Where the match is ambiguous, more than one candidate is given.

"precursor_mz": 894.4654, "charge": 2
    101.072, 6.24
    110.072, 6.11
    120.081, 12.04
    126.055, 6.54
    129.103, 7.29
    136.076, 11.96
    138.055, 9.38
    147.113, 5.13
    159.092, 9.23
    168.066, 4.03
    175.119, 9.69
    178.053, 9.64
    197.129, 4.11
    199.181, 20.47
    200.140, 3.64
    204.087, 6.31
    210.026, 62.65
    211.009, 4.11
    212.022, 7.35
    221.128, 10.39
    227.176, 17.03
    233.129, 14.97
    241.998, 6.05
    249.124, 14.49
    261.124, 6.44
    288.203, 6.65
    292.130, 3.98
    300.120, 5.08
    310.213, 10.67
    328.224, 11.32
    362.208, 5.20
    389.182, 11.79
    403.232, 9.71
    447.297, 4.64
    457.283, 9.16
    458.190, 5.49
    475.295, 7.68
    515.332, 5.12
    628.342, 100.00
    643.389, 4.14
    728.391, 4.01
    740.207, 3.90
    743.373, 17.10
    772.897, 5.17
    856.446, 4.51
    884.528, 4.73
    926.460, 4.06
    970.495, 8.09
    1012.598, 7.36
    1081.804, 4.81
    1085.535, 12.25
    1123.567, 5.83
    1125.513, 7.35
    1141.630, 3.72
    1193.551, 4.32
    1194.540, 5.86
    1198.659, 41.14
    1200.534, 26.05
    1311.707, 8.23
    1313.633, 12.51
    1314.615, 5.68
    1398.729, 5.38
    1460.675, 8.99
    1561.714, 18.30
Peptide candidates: {"IITFIDDNLDPGAGQAK": "99%"}
Modified residues: none
Formula: C79H126N20O27
Monoisotopic mass: 1786.9101 Da
Mass error: +3.4 ppm
Backbone bonds with an ion: 11 of 16
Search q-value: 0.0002
Protein's organism: Acanthamoeba castellanii
Observed mass: 1786.916 Da
Fragment ions: imm. Q (101.072), imm. F (120.081), y1-H2O (129.103), y1 (147.113), a2 (199.181), y2-H2O (200.140), TF-CO internal (221.128), b2 (227.176), TF internal (249.124), b3-H2O (310.213), b3 (328.224), ITF internal (362.208), y4 (403.232), a4 (447.297), b4-H2O (457.283), IDDN internal (458.190), b4 (475.295), y7 (628.342), y8 (743.373), y9 (856.446), y10 (970.495), y11 (1085.535), y12 (1200.534), y13 (1313.633)

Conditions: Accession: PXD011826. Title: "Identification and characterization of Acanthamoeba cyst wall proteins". Organism of origin: Acanthamoeba castellanii str. Neff. Experimental condition: strain: Neff; material: purified mature cyst walls. The peptides come from proteins digested with trypsin.